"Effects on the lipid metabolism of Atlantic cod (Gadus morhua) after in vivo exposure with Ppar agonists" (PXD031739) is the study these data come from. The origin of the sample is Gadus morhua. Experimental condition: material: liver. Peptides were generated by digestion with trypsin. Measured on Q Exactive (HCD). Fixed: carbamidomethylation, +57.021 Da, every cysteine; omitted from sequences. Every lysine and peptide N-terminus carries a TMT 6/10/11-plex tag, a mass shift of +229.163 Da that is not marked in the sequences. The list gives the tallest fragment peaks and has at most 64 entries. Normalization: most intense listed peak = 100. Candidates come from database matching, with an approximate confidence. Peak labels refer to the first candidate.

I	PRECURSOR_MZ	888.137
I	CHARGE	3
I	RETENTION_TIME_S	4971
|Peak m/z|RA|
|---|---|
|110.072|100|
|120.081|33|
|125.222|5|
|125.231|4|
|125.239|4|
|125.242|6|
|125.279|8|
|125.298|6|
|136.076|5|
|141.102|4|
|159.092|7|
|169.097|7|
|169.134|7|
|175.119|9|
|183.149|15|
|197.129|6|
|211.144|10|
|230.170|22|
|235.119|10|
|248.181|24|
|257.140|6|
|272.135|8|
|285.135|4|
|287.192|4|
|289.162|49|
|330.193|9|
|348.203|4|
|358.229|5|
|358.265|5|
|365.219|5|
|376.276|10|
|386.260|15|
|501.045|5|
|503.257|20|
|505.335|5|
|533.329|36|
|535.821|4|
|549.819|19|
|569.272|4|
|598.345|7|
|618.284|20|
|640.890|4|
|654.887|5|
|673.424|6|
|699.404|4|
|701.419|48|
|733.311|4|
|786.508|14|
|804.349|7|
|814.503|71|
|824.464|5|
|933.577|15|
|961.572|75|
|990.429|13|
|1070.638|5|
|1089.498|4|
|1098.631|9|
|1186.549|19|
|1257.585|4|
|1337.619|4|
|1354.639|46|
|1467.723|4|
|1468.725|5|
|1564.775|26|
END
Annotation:
175.119,y1
289.162,y2
503.257,y4
618.284,y5
733.311,y6
804.349,y7
990.429,y8
1089.498,y9
1186.549,y10
1257.585,y11
1354.639,y12
1467.723,y13
1564.775,y14
287.192,b1
386.260,b2
533.329,b3
701.419,b5
814.503,b6
961.572,b7
1098.631,b8
549.819,b8 2+
598.345,b9 2+
654.887,b10 2+
272.135,y2-NH3
1337.619,y12-NH3
358.265,a2
505.335,a3
673.424,a5
786.508,a6
933.577,a7
1070.638,a8
141.102,int(PA-CO)
169.097,int(PA)
169.134,int(PV-CO)
183.149,int(PL-CO)
197.129,int(PV)
211.144,int(PL)
235.119,int(HP)
257.140,int(FH-CO)
285.135,int(FH)
348.203,int(HPL)
365.219,int(PAPV)
569.272,int(PVWAD)
110.072,Imm-H
120.081,Imm-F
159.092,Imm-W
230.170,whole tag
1468.725,y13 isotope
Peptide call: GVFPALFHPLPAPVWADDVDNR, probability 99%
Mods: only the fixed ones | Formula: C123[13C]4H185N30[15N]O32 | Calculated mass: 2661.3906 Da | Bonds covered: 19 of 21 | Protein's organism: Gadus morhua | Observed mass: 2661.389 Da